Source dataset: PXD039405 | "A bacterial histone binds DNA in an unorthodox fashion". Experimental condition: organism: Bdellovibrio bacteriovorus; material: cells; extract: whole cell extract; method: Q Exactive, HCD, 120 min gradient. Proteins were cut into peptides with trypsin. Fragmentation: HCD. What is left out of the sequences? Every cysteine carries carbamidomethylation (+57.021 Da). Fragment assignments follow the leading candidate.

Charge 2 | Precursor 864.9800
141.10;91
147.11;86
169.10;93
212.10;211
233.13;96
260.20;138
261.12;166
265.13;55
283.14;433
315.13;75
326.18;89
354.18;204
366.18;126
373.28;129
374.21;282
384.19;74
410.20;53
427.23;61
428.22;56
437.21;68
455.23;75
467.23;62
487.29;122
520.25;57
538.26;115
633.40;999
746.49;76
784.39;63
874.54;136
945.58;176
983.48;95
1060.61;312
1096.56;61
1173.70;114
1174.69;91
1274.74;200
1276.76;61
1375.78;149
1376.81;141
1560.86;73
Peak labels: y1 at 147.11, y2 at 260.20, y3 at 373.28, y5 at 633.40, y6 at 746.49, y8 at 874.54, y9 at 945.58, y10 at 1060.61, y11 at 1173.70, y12 at 1274.74, y13 at 1375.78, y15 at 1560.86, b2 at 169.10, b3 at 283.14, b4 at 354.18, b5 at 455.23, b8 at 784.39, b11 at 983.48, b12 at 1096.56, b3-H2O at 265.13, b5-H2O at 437.21, b6-H2O at 538.26, a2 at 141.10, a4 at 326.18, a5 at 427.23, int PN at 212.10, int PY-CO at 233.13, int PY at 261.12, int DAGA at 315.13, int IPY at 374.21, int PNAT at 384.19, int IPYL at 487.29
Sequence: APNATTIDAGAIPYLLK
Probability correct: 99%
Calculated monoisotopic mass: 1727.9458 Da | Precursor error: -0.2 ppm | Matched intensity: 89% | Cleavages seen: 13 of 16 | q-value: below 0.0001 | From protein: Protein translocase subunit SecD (secD, Q6MKZ2) | Residues: 262-278 | Organism: Bdellovibrio bacteriovorus | Residues whose order the peaks leave open: A1-P2, G10-A11, P13-Y14